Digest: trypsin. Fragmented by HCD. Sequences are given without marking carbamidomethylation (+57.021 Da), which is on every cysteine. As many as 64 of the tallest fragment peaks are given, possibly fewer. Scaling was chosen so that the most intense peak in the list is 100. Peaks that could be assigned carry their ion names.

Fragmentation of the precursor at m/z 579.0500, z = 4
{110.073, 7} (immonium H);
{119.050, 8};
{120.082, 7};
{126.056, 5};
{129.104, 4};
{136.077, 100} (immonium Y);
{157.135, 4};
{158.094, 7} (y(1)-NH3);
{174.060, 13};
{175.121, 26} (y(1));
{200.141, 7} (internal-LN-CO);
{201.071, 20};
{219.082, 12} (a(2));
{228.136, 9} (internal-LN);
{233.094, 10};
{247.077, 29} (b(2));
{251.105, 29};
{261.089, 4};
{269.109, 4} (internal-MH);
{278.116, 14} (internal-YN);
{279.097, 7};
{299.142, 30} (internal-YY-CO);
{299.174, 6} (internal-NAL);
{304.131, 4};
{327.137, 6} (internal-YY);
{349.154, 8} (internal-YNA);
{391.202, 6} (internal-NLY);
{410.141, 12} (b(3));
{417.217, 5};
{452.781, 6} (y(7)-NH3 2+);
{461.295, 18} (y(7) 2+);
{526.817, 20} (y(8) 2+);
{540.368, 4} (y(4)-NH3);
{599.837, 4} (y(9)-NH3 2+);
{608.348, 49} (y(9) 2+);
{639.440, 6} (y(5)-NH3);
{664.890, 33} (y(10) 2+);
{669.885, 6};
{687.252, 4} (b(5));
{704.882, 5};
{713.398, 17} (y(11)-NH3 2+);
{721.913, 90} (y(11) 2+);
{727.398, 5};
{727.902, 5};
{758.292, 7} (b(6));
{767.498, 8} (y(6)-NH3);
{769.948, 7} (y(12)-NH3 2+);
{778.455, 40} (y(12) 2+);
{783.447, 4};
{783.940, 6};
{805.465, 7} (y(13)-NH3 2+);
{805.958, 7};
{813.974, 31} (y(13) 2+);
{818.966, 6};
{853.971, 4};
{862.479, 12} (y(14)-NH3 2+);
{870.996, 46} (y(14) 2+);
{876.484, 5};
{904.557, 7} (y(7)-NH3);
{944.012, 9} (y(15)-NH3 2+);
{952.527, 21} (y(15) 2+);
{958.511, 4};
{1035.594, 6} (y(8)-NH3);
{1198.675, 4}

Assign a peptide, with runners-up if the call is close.
MDYYNALNLYMHQVLIRR, 0.99

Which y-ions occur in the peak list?
y1, y7, y8, y9, y10, y11, y12, y13, y14 and y15.